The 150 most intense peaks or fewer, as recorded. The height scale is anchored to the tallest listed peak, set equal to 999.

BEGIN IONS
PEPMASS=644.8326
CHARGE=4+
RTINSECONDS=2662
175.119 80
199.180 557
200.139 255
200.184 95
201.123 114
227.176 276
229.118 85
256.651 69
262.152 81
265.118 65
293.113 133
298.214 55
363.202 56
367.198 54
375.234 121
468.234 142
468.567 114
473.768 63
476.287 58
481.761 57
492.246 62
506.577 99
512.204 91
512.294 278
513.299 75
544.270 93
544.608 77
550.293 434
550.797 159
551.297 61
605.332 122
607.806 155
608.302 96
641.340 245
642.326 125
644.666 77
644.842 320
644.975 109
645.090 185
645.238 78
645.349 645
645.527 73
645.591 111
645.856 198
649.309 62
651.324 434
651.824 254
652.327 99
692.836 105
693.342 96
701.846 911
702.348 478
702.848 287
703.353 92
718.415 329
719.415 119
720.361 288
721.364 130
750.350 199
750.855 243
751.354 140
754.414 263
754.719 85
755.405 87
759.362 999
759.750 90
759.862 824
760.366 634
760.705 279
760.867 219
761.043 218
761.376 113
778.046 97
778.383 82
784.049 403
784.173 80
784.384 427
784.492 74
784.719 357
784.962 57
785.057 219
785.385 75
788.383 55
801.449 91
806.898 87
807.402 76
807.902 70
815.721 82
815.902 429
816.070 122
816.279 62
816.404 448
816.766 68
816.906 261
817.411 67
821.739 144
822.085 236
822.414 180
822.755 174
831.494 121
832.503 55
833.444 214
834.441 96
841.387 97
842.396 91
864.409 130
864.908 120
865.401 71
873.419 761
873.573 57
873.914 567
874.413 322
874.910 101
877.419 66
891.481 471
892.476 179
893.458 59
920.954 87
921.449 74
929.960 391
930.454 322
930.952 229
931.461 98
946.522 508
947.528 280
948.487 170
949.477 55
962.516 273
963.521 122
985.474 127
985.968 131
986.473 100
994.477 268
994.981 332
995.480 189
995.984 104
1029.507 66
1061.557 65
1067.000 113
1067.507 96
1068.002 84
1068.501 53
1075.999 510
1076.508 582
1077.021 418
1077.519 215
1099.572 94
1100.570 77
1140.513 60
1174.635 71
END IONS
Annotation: 175.119: y1 +R, 262.152: y2 +S, 375.234: y3 +I, 512.294: y4 +H, 256.651: y4(2+), 641.340: y5 +E, 754.414: y6 +L, 891.481: y7 +H, 962.516: y8 +A, 481.761: y8(2+), 1099.572: y9 +H, 550.293: y9(2+), 367.198: y9(3+), 607.806: y10(2+) +D, 651.324: y11(2+) +S, 701.846: y12(2+) +T, 468.234: y12(3+), 759.362: y13(2+) +D, 506.577: y13(3+), 815.902: y14(2+) +L, 544.270: y14(3+), 873.419: y15(2+) +D, 929.960: y16(2+) +I, 994.477: y17(2+) +E, 1075.999: y18(2+) +Y, 784.049: y20(3+) +AK, 821.739: y21(3+) +L, 227.176: b2 +IL, 298.214: b3 +A, 718.415: b6 +KYE, 831.494: b7 +I, 946.522: b8 +D, 473.768: b8(2+), 1174.635: b10 +LD, 642.326: y11-H2O(2+), 692.836: y12-H2O(2+), 750.350: y13-H2O(2+), 750.855: y13-NH3(2+), 806.898: y14-H2O(2+), 864.409: y15-H2O(2+), 920.954: y16-H2O(2+), 985.474: y17-H2O(2+), 1067.000: y18-H2O(2+), 199.180: a2, 200.139: int AK, 201.123: int IS, 229.118: int ID, 265.118: int YE-CO, 293.113: int YE, 363.202: int AKY, 476.287: int LAKY, 492.246: int AKYE, 200.184: a2 iso1, 468.567: y12(3+) iso1, 513.299: y4 iso1, 544.608: y14(3+) iso1, 550.797: y9(2+) iso1, 551.297: y9(2+) iso2, 608.302: y10(2+) iso1, 651.824: y11(2+) iso1, 652.327: y11(2+) iso2, 693.342: y12-H2O(2+) iso1, 702.348: y12(2+) iso1, 702.848: y12(2+) iso2, 703.353: y12(2+) iso3, 719.415: b6 iso1, 751.354: y13-NH3(2+) iso1, 759.862: y13(2+) iso1, 760.366: y13(2+) iso2, 760.867: y13(2+) iso3, 784.384: y20(3+) iso1, 784.719: y20(3+) iso2, 785.057: y20(3+) iso3, 807.402: y14-H2O(2+) iso1, 807.902: y14-H2O(2+) iso2, 816.404: y14(2+) iso1, 816.906: y14(2+) iso2, 817.411: y14(2+) iso3, 832.503: b7 iso1, 864.908: y15-H2O(2+) iso1, 873.914: y15(2+) iso1, 874.413: y15(2+) iso2, 874.910: y15(2+) iso3, 921.449: y16-H2O(2+) iso1, 930.454: y16(2+) iso1, 930.952: y16(2+) iso2, 931.461: y16(2+) iso3, 947.528: b8 iso1, 963.521: y8 iso1, 985.968: y17-H2O(2+) iso1, 986.473: y17-H2O(2+) iso2, 994.981: y17(2+) iso1, 995.480: y17(2+) iso2, 995.984: y17(2+) iso3, 1067.507: y18-H2O(2+) iso1, 1068.002: y18-H2O(2+) iso2, 1068.501: y18-H2O(2+) iso3, 1076.508: y18(2+) iso1, 1100.570: y9 iso1
Top candidate: ILAKYEIDLDTSDHAHLEHISR - 99%
Elemental formula: C113H178N32O37; Precursor mass error: -0.7 ppm; Bonds covered: 21 of 21; Protein match: ATP-dependent 6-phosphofructokinase, muscle type (Pfkm, P47857); Location: 751-772; Order not shown by the fragments: none

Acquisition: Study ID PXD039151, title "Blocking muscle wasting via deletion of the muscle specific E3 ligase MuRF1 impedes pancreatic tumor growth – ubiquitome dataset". Organism of origin: Mus musculus. Tibialis anterior muscles pooled per group (3-6 mice), proteins extracted and trypsin digested, diGly (K-ε-GG) peptides enriched with the PTMScan Ubiquitin Remnant Motif kit, LC-MS/MS on Orbitrap Fusion Lumos. The sample: material: tibialis anterior muscle (pooled); extract: diGly (K-ε-GG) ubiquitin remnant peptide enrichment. Enzyme: trypsin. How were the spectra acquired? On Orbitrap Fusion Lumos, using HCD.